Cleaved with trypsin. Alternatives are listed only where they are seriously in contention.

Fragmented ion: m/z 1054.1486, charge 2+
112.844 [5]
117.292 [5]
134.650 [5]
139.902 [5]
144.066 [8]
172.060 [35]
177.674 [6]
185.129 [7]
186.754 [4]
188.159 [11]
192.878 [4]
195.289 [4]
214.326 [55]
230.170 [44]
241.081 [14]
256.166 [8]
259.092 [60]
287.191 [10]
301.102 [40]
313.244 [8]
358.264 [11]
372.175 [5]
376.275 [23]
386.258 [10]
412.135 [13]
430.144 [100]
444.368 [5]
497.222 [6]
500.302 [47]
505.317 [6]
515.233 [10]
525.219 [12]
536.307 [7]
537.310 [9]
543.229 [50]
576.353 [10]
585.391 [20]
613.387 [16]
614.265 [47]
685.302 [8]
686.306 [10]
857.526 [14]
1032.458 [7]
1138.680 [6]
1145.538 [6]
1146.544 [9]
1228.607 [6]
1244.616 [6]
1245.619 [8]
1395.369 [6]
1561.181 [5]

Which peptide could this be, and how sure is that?
[TMT6plex]-GVNLPGVSIALPALAEK[TMT6plex]
Reliability: 99%
Next best: none in contention

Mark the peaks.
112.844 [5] [unassigned]
117.292 [5] [unassigned]
134.650 [5] [unassigned]
139.902 [5] [unassigned]
144.066 [8] [unassigned]
172.060 [35] [unassigned]
177.674 [6] [unassigned]
185.129 [7] [unassigned]
186.754 [4] [unassigned]
188.159 [11] [unassigned]
192.878 [4] [unassigned]
195.289 [4] [unassigned]
214.326 [55] [unassigned]
230.170 [44] [cleaved tag]
241.081 [14] [unassigned]
256.166 [8] [unassigned]
259.092 [60] [unassigned]
287.191 [10] [b1]
301.102 [40] [unassigned]
313.244 [8] [unassigned]
358.264 [11] [a2]
372.175 [5] [unassigned]
376.275 [23] [y1]
386.258 [10] [b2]
412.135 [13] [unassigned]
430.144 [100] [unassigned]
444.368 [5] [unassigned]
497.222 [6] [unassigned]
500.302 [47] [b3]
505.317 [6] [y2]
515.233 [10] [unassigned]
525.219 [12] [unassigned]
536.307 [7] [unassigned]
537.310 [9] [unassigned]
543.229 [50] [unassigned]
576.353 [10] [y3]
585.391 [20] [a4]
613.387 [16] [b4]
614.265 [47] [unassigned]
685.302 [8] [unassigned]
686.306 [10] [unassigned]
857.526 [14] [y6]
1032.458 [7] [unassigned]
1138.680 [6] [unassigned]
1145.538 [6] [unassigned]
1146.544 [9] [unassigned]
1228.607 [6] [unassigned]
1244.616 [6] [unassigned]
1245.619 [8] [unassigned]
1395.369 [6] [unassigned]
1561.181 [5] [unassigned]